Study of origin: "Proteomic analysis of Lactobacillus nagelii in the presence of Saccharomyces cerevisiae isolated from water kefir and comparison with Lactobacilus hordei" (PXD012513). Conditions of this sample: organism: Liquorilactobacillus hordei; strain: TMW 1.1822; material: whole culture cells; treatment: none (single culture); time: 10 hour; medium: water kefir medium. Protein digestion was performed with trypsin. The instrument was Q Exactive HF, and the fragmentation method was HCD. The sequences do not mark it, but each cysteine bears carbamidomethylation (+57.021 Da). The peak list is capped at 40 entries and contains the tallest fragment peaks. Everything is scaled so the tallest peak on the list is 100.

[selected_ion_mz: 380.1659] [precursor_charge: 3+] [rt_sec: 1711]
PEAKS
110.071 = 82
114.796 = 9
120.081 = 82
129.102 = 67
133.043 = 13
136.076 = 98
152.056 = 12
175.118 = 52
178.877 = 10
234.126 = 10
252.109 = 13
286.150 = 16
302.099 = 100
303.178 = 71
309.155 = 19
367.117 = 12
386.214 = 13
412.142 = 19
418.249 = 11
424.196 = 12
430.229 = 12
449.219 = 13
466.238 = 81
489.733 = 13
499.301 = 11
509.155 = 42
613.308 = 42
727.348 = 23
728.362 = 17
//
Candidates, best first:
  CGGHNFYQR [99%]
Modified residues: only the fixed ones
Chemical formula: C48H67N17O14S
Monoisotopic mass: 1137.4774 Da
Precursor mass error: -1.4 ppm
Intensity explained: 69%
Bonds covered: 6 of 8
Protein: Adenylate kinase (adk, A0A3Q8CTP6)
Location: 153-161
Protein's organism: Liquorilactobacillus hordei
Precursor neutral mass: 1137.476 Da
Order not fixed by the main ion series: G2-H4
Annotation: 110.071 is immonium H; 120.081 is immonium F; 133.043 is a1; 136.076 is immonium Y; 175.118 is y1; 252.109 is int HN; 286.150 is y2-17; 303.178 is y2; 412.142 is b4; 424.196 is y6-17^2; 449.219 is y3-17; 466.238 is y3; 489.733 is y8^2; 509.155 is b5-17; 613.308 is y4; 727.348 is y5